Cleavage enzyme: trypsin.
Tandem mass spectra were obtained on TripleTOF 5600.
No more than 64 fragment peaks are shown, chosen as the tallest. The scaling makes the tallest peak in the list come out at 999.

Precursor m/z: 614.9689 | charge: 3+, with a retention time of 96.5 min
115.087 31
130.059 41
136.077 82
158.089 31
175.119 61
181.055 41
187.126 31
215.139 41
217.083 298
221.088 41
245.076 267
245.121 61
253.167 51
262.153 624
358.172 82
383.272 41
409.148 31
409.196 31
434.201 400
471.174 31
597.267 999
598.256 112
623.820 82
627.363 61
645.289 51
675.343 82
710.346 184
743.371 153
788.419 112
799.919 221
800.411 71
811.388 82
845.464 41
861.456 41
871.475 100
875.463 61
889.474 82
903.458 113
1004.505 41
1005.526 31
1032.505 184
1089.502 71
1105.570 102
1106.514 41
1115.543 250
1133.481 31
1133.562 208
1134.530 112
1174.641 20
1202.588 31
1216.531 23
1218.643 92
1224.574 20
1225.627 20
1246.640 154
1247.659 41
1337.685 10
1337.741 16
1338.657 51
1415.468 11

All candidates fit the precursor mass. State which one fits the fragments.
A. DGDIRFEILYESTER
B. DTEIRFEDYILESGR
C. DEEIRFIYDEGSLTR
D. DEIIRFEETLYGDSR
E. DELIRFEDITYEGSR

D, i.e. DEIIRFEETLYGDSR. Matched b and y ions: 1 for A, 2 for B, 4 for C, 15 for D and 7 for E.

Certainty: confident, 99%
Peak labels: y5 (597.267), y2 (262.153), y4 (434.201), a2 (217.083), b2 (245.076), b9-H2O (1115.543), y13 2+ (799.919), b9 (1133.562), y6 (710.346), b8 (1032.505), b10 (1246.640), y12 2+ (743.371), b7 (903.458), a10 (1218.643), Imm-Y (136.077), b10 2+ (623.820), y7 (811.388), y1 (175.119), y2-NH3 (245.121), a7 (875.463), internal TL (215.139), a8 (1004.505), y10 (1216.531)